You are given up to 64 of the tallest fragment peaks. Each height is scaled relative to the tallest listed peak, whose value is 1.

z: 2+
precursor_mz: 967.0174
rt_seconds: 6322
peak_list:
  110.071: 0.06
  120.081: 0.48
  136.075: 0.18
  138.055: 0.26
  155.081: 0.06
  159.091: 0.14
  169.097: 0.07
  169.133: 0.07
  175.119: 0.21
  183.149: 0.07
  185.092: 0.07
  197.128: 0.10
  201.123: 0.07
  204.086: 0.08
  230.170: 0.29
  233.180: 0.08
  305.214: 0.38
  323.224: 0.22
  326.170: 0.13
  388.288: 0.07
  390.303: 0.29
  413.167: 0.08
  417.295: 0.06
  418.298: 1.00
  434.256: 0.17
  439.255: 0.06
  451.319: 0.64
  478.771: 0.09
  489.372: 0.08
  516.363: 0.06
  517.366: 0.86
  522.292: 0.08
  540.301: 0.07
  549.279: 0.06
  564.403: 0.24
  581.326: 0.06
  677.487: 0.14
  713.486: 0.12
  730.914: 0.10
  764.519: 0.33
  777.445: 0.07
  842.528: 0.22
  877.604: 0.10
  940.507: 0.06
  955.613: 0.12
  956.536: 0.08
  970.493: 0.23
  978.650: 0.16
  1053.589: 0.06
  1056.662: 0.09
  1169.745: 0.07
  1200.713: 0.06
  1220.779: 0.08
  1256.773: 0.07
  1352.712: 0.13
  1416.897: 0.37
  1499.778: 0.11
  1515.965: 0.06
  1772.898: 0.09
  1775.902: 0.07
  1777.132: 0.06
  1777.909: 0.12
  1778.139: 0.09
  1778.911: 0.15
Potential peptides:
  [TMTpro]-EFPVYLWQPFFR | secure, 99%
Monoisotopic mass: 1932.0259 Da; Matched intensity: 20%; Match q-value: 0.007; From protein: Protein Niban 1 (NIBAN1, Q9BZQ8); Residues: 161-172; Organism: Homo sapiens
Fragment ions: 120.081 is imm. F, 305.214 is intact tag, 175.119 is y1, 136.075 is imm. Y, 434.256 is b1, 159.091 is imm. W, 1352.712 is y10, 1499.778 is y11, 777.445 is b4, 581.326 is b2, 549.279 is y4-NH3, 940.507 is b5, 1053.589 is b6

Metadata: The material is from Homo sapiens. Proteolytic enzyme: trypsin. MS instrument: Orbitrap Exploris 480 | fragmentation: HCD.